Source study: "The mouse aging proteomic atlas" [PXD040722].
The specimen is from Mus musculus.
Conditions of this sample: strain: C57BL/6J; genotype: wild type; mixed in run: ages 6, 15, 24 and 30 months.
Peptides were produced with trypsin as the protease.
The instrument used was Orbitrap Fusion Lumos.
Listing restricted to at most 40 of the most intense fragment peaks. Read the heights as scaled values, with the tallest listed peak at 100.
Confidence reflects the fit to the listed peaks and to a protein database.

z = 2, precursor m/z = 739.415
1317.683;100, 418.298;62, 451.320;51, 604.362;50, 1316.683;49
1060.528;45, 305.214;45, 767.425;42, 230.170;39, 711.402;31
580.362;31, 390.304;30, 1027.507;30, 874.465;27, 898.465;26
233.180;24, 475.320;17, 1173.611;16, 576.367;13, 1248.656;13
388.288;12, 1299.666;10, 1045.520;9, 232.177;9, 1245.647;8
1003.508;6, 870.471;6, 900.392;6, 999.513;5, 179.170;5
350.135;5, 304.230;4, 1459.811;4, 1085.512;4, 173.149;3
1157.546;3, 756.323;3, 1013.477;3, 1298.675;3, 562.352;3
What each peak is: 305.214 tag ion, 350.135 int. GEY, 390.304 a1, 418.298 b1, 451.320 y1, 475.320 b2, 562.352 y2-H2O, 576.367 a3, 580.362 y2, 604.362 b3, 711.402 y3, 767.425 b4, 870.471 a5, 874.465 y4, 898.465 b5, 999.513 a6, 1003.508 y5, 1027.507 b6, 1060.528 y6
Peptide call: [TMTpro]-LGEYMEK[TMTpro]
Estimated confidence: near certain, 99%
Molecular formula: C54[13C]14H110N10[15N]4O19S; Share of listed intensity explained: 62%; Cleavages seen: 6 of 6; Stretches of unproven order: none